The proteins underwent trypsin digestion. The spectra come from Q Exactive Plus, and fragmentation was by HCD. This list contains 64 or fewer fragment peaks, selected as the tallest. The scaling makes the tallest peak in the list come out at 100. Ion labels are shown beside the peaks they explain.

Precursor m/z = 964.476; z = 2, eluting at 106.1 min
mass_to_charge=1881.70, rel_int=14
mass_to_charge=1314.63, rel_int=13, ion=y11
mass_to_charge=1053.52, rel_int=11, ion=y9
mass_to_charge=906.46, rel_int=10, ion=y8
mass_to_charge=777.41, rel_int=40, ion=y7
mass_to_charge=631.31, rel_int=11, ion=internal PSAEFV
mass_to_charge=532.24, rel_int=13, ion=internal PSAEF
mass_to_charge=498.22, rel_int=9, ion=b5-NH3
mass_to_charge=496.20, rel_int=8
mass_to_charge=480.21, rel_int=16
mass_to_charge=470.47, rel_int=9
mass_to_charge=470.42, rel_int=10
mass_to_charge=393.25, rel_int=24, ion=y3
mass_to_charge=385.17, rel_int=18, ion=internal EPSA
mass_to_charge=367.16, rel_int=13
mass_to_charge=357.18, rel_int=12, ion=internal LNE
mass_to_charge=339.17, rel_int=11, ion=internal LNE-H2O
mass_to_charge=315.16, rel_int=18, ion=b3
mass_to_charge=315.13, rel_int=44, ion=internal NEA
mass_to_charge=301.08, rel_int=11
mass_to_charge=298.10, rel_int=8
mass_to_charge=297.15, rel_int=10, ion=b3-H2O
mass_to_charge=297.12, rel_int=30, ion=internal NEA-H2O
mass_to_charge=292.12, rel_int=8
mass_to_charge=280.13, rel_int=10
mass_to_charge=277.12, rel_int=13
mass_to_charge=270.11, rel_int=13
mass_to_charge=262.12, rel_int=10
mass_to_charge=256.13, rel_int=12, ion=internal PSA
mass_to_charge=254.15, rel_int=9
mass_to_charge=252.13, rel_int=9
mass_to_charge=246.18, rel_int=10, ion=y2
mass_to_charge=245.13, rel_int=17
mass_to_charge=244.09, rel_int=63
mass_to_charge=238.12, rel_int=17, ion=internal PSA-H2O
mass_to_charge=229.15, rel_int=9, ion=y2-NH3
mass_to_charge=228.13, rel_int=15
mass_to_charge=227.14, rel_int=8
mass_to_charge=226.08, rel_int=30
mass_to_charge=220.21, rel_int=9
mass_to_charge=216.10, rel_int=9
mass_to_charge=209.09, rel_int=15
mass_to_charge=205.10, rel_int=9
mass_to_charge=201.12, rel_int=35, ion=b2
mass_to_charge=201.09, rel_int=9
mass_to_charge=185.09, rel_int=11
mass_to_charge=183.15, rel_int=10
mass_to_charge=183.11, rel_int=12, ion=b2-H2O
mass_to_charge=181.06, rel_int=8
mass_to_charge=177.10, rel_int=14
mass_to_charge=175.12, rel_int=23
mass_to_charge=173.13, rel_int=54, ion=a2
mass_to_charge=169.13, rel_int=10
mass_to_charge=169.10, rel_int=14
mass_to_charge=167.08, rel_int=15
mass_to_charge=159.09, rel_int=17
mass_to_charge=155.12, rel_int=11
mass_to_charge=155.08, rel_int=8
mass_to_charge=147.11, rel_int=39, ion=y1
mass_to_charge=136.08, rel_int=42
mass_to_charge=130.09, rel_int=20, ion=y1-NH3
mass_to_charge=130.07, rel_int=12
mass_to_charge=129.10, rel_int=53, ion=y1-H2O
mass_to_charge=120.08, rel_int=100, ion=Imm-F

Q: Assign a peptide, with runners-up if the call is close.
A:
1) SLNEAVNFFEPSAEFVK (confidence 99%)

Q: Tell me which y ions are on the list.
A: y1, y2, y3, y7, y8, y9 and y11.

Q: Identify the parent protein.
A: Acetyl-coenzyme A synthetase (acsA, A0A5S4EM92, Candidatus Accumulibacter), residues 2 to 18.

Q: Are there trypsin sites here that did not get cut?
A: No, none.

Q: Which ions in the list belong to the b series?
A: b2 and b3.